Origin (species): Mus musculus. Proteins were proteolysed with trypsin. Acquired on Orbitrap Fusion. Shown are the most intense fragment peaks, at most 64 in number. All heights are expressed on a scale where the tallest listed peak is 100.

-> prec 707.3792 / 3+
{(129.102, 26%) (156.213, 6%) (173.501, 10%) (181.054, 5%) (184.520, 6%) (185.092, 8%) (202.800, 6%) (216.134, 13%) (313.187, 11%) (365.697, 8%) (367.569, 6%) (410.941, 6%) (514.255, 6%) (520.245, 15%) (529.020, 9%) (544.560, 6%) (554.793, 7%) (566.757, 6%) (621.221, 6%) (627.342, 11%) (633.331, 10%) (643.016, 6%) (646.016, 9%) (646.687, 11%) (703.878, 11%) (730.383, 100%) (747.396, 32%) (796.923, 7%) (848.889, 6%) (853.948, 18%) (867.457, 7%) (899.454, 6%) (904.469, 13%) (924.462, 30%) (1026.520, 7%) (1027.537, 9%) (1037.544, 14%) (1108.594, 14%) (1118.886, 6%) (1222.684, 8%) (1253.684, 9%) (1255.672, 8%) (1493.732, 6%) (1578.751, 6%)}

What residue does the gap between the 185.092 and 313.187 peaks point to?
Delta = 128.095; match: lysine (K) (residue mass 128.095).

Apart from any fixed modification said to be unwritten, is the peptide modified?
No, none.

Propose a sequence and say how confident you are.
PSKTNVSGGAIALGHPLGGSGSR
Assignment confidence: almost certain
Other possibilities: none

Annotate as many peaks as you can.
185.092 b2
216.134 internal SK
313.187 b3
365.697 y8^2+
520.245 y6
554.793 y12^2+
627.342 b6
633.331 y7
646.016 y21^3+
703.878 y16^2+
730.383 y8
747.396 y17^2+
796.923 y18^2+
853.948 y19^2+
899.454 b10
904.469 y20^2+
924.462 y10
1037.544 y11
1108.594 y12
1253.684 b14